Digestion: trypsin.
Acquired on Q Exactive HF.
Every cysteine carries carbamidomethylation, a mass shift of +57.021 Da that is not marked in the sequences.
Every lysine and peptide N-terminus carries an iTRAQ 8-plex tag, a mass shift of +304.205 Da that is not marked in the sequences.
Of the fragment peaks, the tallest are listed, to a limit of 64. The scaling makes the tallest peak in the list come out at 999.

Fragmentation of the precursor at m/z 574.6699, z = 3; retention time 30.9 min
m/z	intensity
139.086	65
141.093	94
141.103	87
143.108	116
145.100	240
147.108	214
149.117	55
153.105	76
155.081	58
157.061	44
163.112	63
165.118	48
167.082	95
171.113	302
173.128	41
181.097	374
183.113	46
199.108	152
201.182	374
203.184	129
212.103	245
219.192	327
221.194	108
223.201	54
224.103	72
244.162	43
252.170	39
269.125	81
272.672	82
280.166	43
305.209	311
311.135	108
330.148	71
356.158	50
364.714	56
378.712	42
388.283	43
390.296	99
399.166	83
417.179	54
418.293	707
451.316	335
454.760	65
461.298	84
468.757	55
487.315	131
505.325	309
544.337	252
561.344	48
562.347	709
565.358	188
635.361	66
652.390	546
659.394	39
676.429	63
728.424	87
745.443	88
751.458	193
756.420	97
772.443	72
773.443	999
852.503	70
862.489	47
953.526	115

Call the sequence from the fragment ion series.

From precursor m/z 574.6699 and charge 3+, the neutral mass comes to 1720.988 Da.

Starting from water plus a proton (19.018), the y series reads from the C-terminus:
y1 451.316: +432.298 = K(+304.21)
y2 565.358: +114.042 = N
y3 652.390: +87.032 = S
y4 751.458: +99.068 = V
y5 852.503: +101.045 = T
MH+ exceeds the last y ion by 869.49, corresponding to a stretch that the mass alone does not identify

b ladder (N-terminus first), start = proton (1.007):
b1 418.293: +417.286 = L/I with the terminal +304.21
b2 505.325: +87.032 = S
b3 562.347: +57.022 = G
b4 659.394: +97.047 = P
b5 773.443: +114.049 = N

Between the cleavages of b 773.443 and y 852.503, by the precursor mass: 97.06 = P

Answer: the peptide is LSGPNPTVSNK, with calculated mass 1720.993 Da. Telling L from I takes more than these masses.

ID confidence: almost certain
Fragment assignments: 773.443 [b5] | 562.347 [b3] | 418.293 [b1] | 652.390 [y3] | 181.097 [internal PT-H2O] | 451.316 [y1] | 305.209 [tag ion] | 505.325 [b2] | 171.113 [internal PT-CO] | 544.337 [b3-H2O] | 212.103 [internal PN] | 751.458 [y4] | 565.358 [y2] | 199.108 [internal PT] | 487.315 [b2-H2O] | 953.526 [b7-H2O] | 390.296 [a1] | 756.420 [b5-NH3] | 745.443 [a5] | 269.125 [internal GPN] | 852.503 [y5] | 635.361 [y3-NH3] | 155.081 [internal GP] | 659.394 [b4]